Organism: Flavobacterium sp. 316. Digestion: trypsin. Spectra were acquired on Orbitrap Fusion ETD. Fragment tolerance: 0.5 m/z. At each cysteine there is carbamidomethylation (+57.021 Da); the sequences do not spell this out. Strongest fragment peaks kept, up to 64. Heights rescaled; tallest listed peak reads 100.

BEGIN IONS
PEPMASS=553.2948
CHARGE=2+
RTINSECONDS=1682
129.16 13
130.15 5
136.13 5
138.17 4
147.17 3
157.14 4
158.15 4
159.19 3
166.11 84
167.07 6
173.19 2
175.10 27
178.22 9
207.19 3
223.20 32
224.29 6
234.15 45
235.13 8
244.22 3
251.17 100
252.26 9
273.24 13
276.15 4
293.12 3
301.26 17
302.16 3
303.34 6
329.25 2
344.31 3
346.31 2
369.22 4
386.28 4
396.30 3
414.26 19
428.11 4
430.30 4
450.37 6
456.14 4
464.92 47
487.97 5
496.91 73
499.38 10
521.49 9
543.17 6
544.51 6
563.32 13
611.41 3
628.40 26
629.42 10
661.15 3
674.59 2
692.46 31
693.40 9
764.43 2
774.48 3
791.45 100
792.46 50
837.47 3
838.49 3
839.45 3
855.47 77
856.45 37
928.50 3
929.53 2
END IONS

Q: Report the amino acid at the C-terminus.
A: Arginine, written R.

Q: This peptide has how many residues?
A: Residues: 8.

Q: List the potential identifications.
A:
* IHYEIM[+15.9949]KR, 99%

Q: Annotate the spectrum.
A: 251.17 is b2+ | 855.47 is y6+ | 496.91 is y7++ | 856.45 is y6+ iso1 | 223.20 is a2+ | 692.46 is y5+ | 175.10 is y1+ | 628.40 is a5+ | 414.26 is b3+ | 563.32 is y4+ | 693.40 is y5+ iso1 | 303.34 is y2+ | 450.37 is y3+ | 136.13 is imm(Y) | 386.28 is a3+ | 157.14 is y1-H2O+ | 396.30 is b3-H2O+ | 838.49 is y6-NH3+ | 837.47 is y6-H2O+

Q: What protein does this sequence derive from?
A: RagB/SusD domain-containing protein (NU08_4293, A0A444VSV8, Flavobacterium anhuiense), residues 104 to 111 (other genes whose proteins hold it: 2).

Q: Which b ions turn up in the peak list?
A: b2 and b3.